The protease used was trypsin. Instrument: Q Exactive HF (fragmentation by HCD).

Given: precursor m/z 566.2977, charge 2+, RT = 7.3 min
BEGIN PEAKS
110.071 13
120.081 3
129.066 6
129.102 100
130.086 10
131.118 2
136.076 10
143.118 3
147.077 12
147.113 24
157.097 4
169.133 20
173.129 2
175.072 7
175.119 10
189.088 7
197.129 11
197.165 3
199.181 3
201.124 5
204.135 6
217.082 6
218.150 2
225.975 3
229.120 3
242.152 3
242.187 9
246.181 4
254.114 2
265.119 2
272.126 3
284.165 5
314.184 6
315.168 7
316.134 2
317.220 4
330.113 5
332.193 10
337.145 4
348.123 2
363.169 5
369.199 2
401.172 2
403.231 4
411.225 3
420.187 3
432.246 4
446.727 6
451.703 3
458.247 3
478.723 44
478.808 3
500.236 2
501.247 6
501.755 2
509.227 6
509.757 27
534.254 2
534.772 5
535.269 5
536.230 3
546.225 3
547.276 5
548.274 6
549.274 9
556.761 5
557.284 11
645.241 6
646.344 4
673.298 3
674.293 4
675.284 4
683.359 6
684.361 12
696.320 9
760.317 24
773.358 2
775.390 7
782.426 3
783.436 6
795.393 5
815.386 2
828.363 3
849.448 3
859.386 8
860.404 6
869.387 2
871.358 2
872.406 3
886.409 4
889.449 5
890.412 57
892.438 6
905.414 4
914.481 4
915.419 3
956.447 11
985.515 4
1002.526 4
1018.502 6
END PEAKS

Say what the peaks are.
* 129.10 = y1-H2O
* 130.09 = y1-NH3
* 147.11 = y1
* 242.19 = b2
* 246.18 = y2
* 284.17 = b5-H2O++
* 317.22 = y3
* 432.25 = y4
* 501.25 = y9-NH3++
* 509.76 = y9++
* 547.28 = y5
* 557.28 = precursor-H2O++
* 646.34 = y6
* 775.39 = y7
* 815.39 = b7
* 869.39 = b8-NH3
* 872.41 = y8-H2O
* 886.41 = b8
* 890.41 = y8
* 1018.50 = y9

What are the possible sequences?
LKDEVDDAVK (prob. 99%)
Another precursor seems to contribute: DTMVNTVGHR (2+, m/z 565.27): y1 175.12, b2 217.08, b3 348.12, y3 369.20, y6 683.36, y7 782.43